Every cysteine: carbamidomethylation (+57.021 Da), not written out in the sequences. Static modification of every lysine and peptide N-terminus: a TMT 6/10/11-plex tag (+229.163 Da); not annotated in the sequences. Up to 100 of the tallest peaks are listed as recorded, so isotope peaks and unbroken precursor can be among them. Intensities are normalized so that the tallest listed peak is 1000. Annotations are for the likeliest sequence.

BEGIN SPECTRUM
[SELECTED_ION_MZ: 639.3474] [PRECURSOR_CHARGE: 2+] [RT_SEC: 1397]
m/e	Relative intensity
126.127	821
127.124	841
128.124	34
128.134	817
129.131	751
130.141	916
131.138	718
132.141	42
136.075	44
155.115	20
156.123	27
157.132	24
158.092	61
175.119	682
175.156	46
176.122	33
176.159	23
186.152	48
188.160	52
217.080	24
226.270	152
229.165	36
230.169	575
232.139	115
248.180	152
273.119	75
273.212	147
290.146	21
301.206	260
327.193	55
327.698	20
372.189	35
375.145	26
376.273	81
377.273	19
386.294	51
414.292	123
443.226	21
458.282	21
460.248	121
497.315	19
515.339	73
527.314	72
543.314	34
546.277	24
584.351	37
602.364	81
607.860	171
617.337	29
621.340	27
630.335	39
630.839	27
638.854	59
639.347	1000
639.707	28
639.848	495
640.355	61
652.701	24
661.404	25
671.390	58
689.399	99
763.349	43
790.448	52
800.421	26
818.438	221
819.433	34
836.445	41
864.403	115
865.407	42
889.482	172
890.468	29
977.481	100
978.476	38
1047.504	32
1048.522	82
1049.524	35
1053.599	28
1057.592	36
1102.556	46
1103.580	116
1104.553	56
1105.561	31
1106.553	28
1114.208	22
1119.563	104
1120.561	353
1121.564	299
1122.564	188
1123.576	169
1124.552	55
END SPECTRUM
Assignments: 126.127 -> reporter ion | 127.124 -> reporter ion | 128.124 -> reporter ion | 128.134 -> reporter ion | 129.131 -> reporter ion | 130.141 -> reporter ion | 131.138 -> reporter ion | 132.141 -> reporter ion M+1 | 158.092 -> y1-NH3 | 175.119 -> y1 | 176.122 -> y1 M+1 | 217.080 -> internal SE | 230.169 -> tag ion | 273.119 -> y2-NH3 | 273.212 -> a1 | 290.146 -> y2 | 301.206 -> b1 | 372.189 -> y3-NH3 | 386.294 -> a2 | 414.292 -> b2 | 443.226 -> y4-NH3 | 460.248 -> y4 | 515.339 -> b3 | 584.351 -> b4-H2O | 602.364 -> b4 | 630.335 -> precursor-H2O 2+ | 630.839 -> precursor-H2O 2+ M+1 | 639.347 -> precursor 2+ | 639.848 -> precursor 2+ M+1 | 640.355 -> precursor 2+ M+2 | 661.404 -> a5 | 671.390 -> b5-H2O | 689.399 -> b5 | 763.349 -> y7 | 790.448 -> a6 | 800.421 -> b6-H2O | 818.438 -> b6 | 864.403 -> y8 | 865.407 -> y8 M+1 | 889.482 -> b7 | 977.481 -> y9 | 978.476 -> y9 M+1 | 1103.580 -> b9
Putative peptide: AITSSEAVDR - very high, 99%
Elemental formula: C50[13C]4H93N14[15N]O20
Precursor error: -1.8 ppm
Share of listed intensity explained: 76%
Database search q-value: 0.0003
Protein match: RNA-binding protein 48 (RBM48, Q5RL73)
Position in protein: 264-273
Neutral mass: 1276.680 Da

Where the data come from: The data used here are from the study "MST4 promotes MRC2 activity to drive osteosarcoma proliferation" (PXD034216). The sample was obtained from Homo sapiens. The sample: strain: SaOS-2; material: osteosarcoma cells; tmt mix: MST4 overexpression and empty vector control, three replicates each. Digestion of the proteins employed trypsin. These are HCD spectra acquired on Orbitrap Fusion.